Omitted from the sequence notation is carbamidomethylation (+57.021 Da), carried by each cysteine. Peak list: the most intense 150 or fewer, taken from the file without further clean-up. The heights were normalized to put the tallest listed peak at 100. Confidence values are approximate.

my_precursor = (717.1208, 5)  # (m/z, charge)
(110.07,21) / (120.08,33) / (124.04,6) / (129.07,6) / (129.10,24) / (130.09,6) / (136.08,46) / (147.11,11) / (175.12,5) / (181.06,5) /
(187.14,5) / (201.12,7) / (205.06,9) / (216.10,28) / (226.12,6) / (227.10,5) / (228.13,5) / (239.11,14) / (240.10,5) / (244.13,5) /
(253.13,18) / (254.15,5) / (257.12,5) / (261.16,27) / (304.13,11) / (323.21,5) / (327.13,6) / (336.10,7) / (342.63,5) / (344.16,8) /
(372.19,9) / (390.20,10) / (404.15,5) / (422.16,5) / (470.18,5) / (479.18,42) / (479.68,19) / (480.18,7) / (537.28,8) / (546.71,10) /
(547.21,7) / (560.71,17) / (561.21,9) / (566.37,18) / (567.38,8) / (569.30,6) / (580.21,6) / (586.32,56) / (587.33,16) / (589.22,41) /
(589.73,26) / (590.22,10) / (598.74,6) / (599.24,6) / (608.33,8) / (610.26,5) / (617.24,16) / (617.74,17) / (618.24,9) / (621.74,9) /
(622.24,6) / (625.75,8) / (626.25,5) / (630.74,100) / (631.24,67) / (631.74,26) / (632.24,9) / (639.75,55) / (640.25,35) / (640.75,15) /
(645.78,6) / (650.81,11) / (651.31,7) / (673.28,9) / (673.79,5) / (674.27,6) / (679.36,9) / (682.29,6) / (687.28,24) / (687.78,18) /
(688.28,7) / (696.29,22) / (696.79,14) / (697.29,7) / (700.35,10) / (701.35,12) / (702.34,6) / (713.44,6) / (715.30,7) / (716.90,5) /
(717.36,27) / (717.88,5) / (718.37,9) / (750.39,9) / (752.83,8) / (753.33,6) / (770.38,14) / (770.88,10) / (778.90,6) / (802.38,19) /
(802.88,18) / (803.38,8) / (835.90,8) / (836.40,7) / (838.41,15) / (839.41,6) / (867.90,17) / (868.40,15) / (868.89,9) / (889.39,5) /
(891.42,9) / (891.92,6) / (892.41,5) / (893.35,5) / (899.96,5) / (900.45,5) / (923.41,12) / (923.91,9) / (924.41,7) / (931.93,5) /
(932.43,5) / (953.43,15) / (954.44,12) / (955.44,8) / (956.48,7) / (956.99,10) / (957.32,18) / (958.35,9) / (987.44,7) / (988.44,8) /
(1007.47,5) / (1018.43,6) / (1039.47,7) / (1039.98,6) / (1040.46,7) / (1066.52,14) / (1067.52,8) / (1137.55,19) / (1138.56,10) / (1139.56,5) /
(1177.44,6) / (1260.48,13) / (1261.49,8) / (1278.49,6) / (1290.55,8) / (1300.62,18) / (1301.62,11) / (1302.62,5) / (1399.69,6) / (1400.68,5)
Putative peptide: HM(+15.99)HFDGTDYGTLLSQQMGM(+15.99)VYALDHDPVENK [high]
Modified residues: oxidation on M2 and oxidation on M19
Molecular formula: C154H229N41O52S3
Calculated monoisotopic mass: 3580.5697 Da
Bond coverage: 23 of 30
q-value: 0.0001
Protein match: Pro-epidermal growth factor (EGF, P01133)
Measured neutral mass: 3580.568 Da
Residues whose order the peaks leave open: H1-H3, F4-D5, G6-D8, S14-Q15, P27-V28
Fragment ions:
| m/z | ion |
|---|---|
| 630.74 | b11-H2O(2+) |
| 631.24 | b11-H2O(2+)+i |
| 586.32 | y5 |
| 639.75 | b11(2+) |
| 136.08 | imm Y |
| 479.18 | b8(2+) |
| 589.22 | b10(2+) |
| 640.25 | b11(2+)+i |
| 120.08 | imm F |
| 216.10 | SQ internal |
| 261.16 | y2 |
| 631.74 | b11-H2O(2+)+2i |
| 589.73 | b10(2+)+i |
| 687.28 | b12-H2O(2+) |
| 129.10 | y1-H2O |
| 696.29 | b12(2+) |
| 110.07 | imm H |
| 1137.55 | y10 |
| 479.68 | b8(2+)+i |
| 802.38 | y14(2+) |
| 1300.62 | y11 |
| 687.78 | b12-H2O(2+)+i |
| 802.88 | y14(2+)+i |
| 560.71 | b9(2+) |
| 867.90 | y15(2+) |
| 587.33 | y5+i |
| 868.40 | y15(2+)+i |
| 953.43 | y8 |
| 838.41 | y7 |
| 640.75 | b11(2+)+2i |
| 770.38 | y14-CH4SO(2+) |
| 1066.52 | y9 |
| 696.79 | b12(2+)+i |
| 1260.48 | b11-H2O |
| 701.35 | y6 |
| 923.41 | y16-NH3(2+) |
| 954.44 | y8+i |
| 147.11 | y1 |
| 650.81 | y11(2+) |
| 1301.62 | y11+i |
| 304.13 | GM(+15.99)V internal |
| 1138.56 | y10+i |
| 700.35 | y12(2+) |
| 390.20 | y3 |
| 590.22 | b10(2+)+2i |
| 770.88 | y14-CH4SO(2+)+i |
| 205.06 | GM(+15.99) internal |
| 923.91 | y16-NH3(2+)+i |
| 372.19 | y3-H2O |
| 632.24 | b11-H2O(2+)+3i |
| 561.21 | b9(2+)+i |
| 868.89 | y15(2+)+2i |
| 835.90 | y15-CH4SO(2+) |
| 803.38 | y14(2+)+2i |
| 1261.49 | b11-H2O+i |
| 955.44 | y8+2i |
| 344.16 | SQQ internal |
| 1067.52 | y9+i |
| 752.83 | b13(2+) |
| 836.40 | y15-CH4SO(2+)+i |
| 651.31 | y11(2+)+i |
| 201.12 | LS internal |
| 697.29 | b12(2+)+2i |
| 688.28 | b12-H2O(2+)+2i |
| 336.10 | MGM(+15.99) internal |
| 987.44 | y17-NH3(2+) |
| 1039.47 | y18(2+) |
| 480.18 | b8(2+)+2i |
| 924.41 | y16-NH3(2+)+2i |
| 1278.49 | b11 |
| 839.41 | y7+i |
| 1399.69 | y12 |
| 1177.44 | b10 |
| 753.33 | b13(2+)+i |
| 130.09 | y1-NH3 |
| 1039.98 | y18(2+)+i |
| 1018.43 | b18(2+) |
| 580.21 | b10-H2O(2+) |
| 342.63 | b5(2+) |
| 1139.56 | y10+2i |
| 404.15 | b3-H2O |
| 931.93 | y16(2+) |
| 932.43 | y16(2+)+i |
| 1007.47 | y18-CH4SO(2+) |
| 422.16 | b3 |
| 893.35 | b8-CH4SO |
| 244.13 | y2-NH3 |
| 1400.68 | y12+i |
| 257.12 | QQ internal |
| 470.18 | b8-H2O(2+) |
| 1302.62 | y11+2i |

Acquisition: Sample organism: Homo sapiens. The sample: material: urine; method: Orbitrap Exploris 480, FAIMS 3 compensation voltages, 180 min gradient. The sample was digested using trypsin. MS2 fragmentation method: HCD.